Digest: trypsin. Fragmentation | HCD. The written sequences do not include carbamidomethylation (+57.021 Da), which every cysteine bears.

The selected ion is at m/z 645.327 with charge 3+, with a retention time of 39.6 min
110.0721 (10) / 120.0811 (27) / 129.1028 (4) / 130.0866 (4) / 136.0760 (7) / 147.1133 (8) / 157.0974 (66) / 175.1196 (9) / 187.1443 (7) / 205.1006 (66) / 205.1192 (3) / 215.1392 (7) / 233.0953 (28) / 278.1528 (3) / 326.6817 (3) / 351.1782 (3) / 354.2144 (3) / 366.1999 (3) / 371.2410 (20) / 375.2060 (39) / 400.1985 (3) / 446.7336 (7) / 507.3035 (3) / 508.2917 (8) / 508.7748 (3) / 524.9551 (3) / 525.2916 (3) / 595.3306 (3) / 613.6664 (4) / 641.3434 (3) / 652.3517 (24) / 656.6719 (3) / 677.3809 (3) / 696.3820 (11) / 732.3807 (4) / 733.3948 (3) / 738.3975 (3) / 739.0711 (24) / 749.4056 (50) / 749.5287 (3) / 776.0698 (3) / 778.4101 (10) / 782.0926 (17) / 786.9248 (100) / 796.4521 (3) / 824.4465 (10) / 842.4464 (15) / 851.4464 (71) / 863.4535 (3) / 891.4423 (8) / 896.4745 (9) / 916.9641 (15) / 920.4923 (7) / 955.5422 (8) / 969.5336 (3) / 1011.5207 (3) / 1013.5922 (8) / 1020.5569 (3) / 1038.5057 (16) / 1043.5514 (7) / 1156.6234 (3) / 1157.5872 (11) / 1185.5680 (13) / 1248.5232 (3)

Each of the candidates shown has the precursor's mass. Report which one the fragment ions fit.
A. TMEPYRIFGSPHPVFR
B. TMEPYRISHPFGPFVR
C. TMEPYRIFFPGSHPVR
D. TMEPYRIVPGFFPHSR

Option C. Count of matched b and y ions: 11 for A, 9 for B, 18 for C and 9 for D.

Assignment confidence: very strong
Fragment ions:
  786.9248 y13^2
  851.4464 y14^2
  205.1006 a2
  749.4056 y7
  375.2060 y7^2
  233.0953 b2
  120.0811 imm(F)
  652.3517 y6
  371.2410 y3
  1038.5057 b8
  842.4464 y14-H2O^2
  916.9641 y15^2
  1185.5680 b9
  1157.5872 a9
  110.0721 imm(H)
  778.4101 y13-NH3^2
  824.4465 int. PYRIFF
  175.1196 y1
  896.4745 y8
  891.4423 b7
  1043.5514 y9
  136.0760 imm(Y)
  732.3807 y7-NH3
  354.2144 y3-NH3
  677.3809 int. PYRIF
  595.3306 y5
  525.2916 y13^3 isotope
  738.3975 y12^2
  524.9551 y13^3
  366.1999 y7-H2O^2
  1156.6234 y10
  326.6817 y6^2